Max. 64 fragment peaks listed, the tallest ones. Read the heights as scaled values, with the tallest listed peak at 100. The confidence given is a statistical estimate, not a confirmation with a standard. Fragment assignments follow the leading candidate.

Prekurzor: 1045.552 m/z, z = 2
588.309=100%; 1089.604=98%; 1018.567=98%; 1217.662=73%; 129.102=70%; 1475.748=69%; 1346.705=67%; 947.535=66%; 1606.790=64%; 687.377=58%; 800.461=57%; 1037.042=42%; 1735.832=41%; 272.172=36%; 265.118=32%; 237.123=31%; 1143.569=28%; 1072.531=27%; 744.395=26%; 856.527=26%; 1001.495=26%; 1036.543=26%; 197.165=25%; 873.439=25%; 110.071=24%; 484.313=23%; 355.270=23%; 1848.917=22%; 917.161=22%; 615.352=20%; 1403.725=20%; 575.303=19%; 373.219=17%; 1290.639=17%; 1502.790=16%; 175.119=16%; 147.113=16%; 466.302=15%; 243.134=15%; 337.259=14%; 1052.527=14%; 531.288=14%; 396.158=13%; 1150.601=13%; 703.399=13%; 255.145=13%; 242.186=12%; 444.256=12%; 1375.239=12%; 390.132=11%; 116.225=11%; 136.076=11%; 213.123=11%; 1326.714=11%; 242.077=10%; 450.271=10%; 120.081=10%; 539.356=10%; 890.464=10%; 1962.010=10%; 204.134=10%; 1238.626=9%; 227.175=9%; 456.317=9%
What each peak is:
y_6 588.309
y_11 1089.604
y_10 1018.567
y_12 1217.662
y_14 1475.748
y_13 1346.705
y_9 947.535
y_15 1606.790
y_7 687.377
y_8 800.461
p-NH3++ 1037.042
y_16 1735.832
y_2 272.172
b_10 1143.569
b_9 1072.531
b_6 744.395
b_8 1001.495
p-H2O++ 1036.543
b_7 873.439
b_4 484.313
b_3 355.270
y_17 1848.917
b_5 615.352
b_12 1403.725
y_3 373.219
b_11 1290.639
b_13 1502.790
y_1 175.119
b_4-H2O 466.302
LE internal 243.134
b_3-H2O 337.259
y_5 531.288
y_2-NH3 255.145
b_2 242.186
y_4 444.256
EME internal 390.132
imm F 120.081
y_18 1962.010
LL internal 227.175
a_4 456.317
Interpretation: KLLEMEEQAAFLVGSATPR
How sure: secure, 99%
Not ruled out: none
Modifications: none
Molecular formula: C92H152N24O29S
Monoisotopic mass: 2089.0878 Da
Intensity explained: 76%
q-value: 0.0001
Protein's organism: Homo sapiens
Measured neutral mass: 2089.089 Da
Order taken from the database: none
Apparently also in the isolation window: TYMLAFDVNDEKNWGLSVYADKPETTK, charge 3, m/z 1045.84; its peaks: y_1 147.113, b_2 265.118, b_3 396.158, y_5 575.303, y_6 703.399, y_9 1052.527, y_11 1238.626

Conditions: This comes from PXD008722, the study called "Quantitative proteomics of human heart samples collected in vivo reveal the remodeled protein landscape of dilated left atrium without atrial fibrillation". The sample analysed here came from Homo sapiens. The sample: material: right atrium biopsy; clinical group: mitral valve regurgitation; fraction: 4. The protein sample was treated with trypsin for digestion. The measurements used Q Exactive as the mass spectrometer and HCD for fragmentation.